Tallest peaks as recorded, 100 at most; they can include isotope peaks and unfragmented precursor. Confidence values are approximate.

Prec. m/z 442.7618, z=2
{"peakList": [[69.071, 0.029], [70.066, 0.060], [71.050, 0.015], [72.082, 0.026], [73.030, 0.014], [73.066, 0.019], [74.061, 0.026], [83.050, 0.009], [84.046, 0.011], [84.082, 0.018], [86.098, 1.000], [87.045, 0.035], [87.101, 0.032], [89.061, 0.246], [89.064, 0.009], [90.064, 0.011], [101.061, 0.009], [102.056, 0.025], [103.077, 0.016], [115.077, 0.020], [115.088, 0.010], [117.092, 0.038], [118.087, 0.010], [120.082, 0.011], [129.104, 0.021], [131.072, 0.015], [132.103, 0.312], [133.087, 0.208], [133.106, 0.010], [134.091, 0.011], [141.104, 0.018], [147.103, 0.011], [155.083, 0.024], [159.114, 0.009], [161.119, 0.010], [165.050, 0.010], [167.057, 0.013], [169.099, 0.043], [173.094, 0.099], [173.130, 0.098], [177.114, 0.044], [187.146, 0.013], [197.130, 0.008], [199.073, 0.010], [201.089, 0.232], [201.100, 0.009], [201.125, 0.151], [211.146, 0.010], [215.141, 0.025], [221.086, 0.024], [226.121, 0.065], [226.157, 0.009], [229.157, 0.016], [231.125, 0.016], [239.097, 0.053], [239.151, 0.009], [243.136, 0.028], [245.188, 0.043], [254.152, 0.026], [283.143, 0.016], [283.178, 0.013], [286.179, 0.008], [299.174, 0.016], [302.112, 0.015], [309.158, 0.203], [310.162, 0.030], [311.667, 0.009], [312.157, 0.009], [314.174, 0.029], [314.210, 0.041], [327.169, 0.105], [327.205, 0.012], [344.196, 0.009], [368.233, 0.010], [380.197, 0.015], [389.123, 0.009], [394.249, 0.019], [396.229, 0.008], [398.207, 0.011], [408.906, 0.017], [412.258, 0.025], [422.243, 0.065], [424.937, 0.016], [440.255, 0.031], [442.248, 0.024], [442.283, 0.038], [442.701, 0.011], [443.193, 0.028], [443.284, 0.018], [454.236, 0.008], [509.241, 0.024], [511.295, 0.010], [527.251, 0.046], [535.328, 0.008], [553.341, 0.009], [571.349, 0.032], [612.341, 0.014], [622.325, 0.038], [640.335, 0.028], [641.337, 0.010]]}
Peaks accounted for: 132.10 y1 +L; 245.19 y2 +I; 571.35 y6; 201.09 b2 +AE; 314.17 b3 +I; 640.34 b7; 553.34 y6-H2O; 622.33 b7-H2O; 173.09 a2; 286.18 a3; 612.34 a7; 141.10 internal PA-CO; 169.10 internal PA; 187.15 internal TI-CO; 197.13 internal TI-H2O; 211.15 internal IP; 215.14 internal TI; 226.12 internal PAG; 243.14 internal EI; 327.17 internal PAGT; 440.26 internal PAGTI; 70.07 imm P; 74.06 imm T; 84.05 imm E-H2O; 86.10 imm L/I; 102.06 imm E; 87.10 imm L/I 13C; 133.11 y1 13C; 641.34 b7 13C
Proposed sequence: AEIPAGTIL (almost certain, 98%)
Modified residues: none | Precursor mass error: +8.5 ppm | Matched intensity: 53% | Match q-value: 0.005 | Protein match: Ribonucleases P/MRP protein subunit POP1 (POP1, Q99575) | Organism: Homo sapiens | Residues whose order the peaks leave open: A1-E2, P4-T7

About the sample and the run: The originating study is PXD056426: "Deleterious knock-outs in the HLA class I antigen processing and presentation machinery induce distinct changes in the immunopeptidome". Sample source (organism): Homo sapiens. The sample: strain: HAP1; material: cultured cells; extract: HLA class I immunopeptides (W6/32 immunoprecipitation). Undigested sample; no protease applied. Data were collected with HCD fragmentation on Q Exactive HF.